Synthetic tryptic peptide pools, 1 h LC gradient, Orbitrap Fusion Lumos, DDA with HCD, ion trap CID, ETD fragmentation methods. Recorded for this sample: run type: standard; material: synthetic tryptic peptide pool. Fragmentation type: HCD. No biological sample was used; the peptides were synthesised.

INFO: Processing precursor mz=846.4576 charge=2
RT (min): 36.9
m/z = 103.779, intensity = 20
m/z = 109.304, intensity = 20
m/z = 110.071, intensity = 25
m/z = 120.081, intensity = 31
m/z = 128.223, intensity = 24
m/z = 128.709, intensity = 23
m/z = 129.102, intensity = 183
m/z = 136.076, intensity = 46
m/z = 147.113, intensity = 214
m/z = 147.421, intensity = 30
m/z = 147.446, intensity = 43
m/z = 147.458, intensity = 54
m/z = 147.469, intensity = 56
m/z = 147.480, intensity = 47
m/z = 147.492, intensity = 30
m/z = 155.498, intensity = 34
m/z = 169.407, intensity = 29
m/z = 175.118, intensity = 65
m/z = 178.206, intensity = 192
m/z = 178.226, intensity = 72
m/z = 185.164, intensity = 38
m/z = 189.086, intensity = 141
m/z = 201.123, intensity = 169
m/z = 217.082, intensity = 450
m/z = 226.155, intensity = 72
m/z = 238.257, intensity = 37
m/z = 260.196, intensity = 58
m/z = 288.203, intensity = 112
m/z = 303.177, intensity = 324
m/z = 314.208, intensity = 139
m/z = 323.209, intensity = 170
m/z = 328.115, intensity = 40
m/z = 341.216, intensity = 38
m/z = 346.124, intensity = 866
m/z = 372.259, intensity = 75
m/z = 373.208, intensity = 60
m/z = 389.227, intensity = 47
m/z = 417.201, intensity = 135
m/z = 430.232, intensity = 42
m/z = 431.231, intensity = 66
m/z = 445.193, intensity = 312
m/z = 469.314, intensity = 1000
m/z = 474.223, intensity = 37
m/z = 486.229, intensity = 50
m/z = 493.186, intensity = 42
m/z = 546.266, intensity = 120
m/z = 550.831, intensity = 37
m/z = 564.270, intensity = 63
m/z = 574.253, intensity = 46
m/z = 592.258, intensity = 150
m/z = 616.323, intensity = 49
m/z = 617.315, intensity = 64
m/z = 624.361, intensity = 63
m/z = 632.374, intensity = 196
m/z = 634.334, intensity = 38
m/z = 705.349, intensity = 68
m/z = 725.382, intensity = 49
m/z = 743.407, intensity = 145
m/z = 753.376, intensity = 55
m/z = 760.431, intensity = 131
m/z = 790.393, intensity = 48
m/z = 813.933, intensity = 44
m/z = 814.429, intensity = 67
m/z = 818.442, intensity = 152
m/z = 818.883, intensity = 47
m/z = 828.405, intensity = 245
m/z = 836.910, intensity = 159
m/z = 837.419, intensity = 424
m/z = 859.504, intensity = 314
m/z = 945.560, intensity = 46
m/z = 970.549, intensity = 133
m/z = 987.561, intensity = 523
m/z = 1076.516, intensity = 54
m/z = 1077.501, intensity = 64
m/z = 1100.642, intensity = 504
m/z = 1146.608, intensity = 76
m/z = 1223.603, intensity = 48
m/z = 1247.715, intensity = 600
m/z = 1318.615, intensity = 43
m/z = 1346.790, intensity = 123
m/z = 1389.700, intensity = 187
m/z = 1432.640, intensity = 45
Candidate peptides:
1. SEEVFLQVQYPPKK | very strong
Error: +4.5 ppm | Neutral mass: 1690.901 Da | Order taken from the database: S1-E2, P12-K13
Assigned peaks: 120.081 is imm F; 129.102 is y1-H2O; 136.076 is imm Y; 147.113 is y1; 189.086 is a2; 217.082 is b2; 226.155 is int(PK); 323.209 is int(PPK); 328.115 is b3-H2O; 341.216 is int(LQV); 346.124 is b3; 372.259 is y3; 417.201 is a4; 445.193 is b4; 469.314 is y4; 486.229 is int(QYPP); 550.831 is y9++; 564.270 is a5; 574.253 is b5-H2O; 592.258 is b5; 624.361 is y10++; 632.374 is y5; 705.349 is b6; 743.407 is y6-NH3; 760.431 is y6; 859.504 is y7; 970.549 is y8-NH3; 987.561 is y8; 1100.642 is y9; 1223.603 is b10; 1247.715 is y10; 1346.790 is y11